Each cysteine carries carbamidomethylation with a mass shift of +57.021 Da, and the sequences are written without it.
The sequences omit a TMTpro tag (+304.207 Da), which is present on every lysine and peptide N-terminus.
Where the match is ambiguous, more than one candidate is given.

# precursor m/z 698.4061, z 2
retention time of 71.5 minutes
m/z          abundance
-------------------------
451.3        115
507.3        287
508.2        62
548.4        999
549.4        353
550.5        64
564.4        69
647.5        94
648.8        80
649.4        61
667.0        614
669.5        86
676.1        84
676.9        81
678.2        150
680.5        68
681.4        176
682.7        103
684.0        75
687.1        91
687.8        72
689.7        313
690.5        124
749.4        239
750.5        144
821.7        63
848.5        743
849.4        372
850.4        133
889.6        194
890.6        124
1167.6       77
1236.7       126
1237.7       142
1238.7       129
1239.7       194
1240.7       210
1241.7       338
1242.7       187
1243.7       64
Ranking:
1. SDGGGAVPK [confident]
Modifications: only the fixed ones
Backbone bonds with an ion: 5 of 8
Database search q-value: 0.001
Taxon: Homo sapiens
Observed mass: 1394.798 Da
Residues the ladder does not order: S1-D2, G4-A6
Annotated peaks: y1 +K at 451.3, y2 +P at 548.4, y3 +V at 647.5, y7 at 889.6, b2 +SD at 507.3, b3 +G at 564.4, b6 +GGA at 749.4, b7 +V at 848.5, p-H2O++ at 689.7, b2 isotope at 508.2, y2 isotope at 549.4, b6 isotope at 750.5, b7 isotope at 849.4, y7 isotope at 890.6

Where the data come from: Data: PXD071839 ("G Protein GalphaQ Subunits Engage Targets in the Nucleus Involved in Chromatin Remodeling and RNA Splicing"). Source organism: Homo sapiens. The proteins underwent trypsin digestion. Spectra were recorded on Orbitrap Fusion using CID fragmentation. The fragment scans are low resolution (about ±0.5 m/z).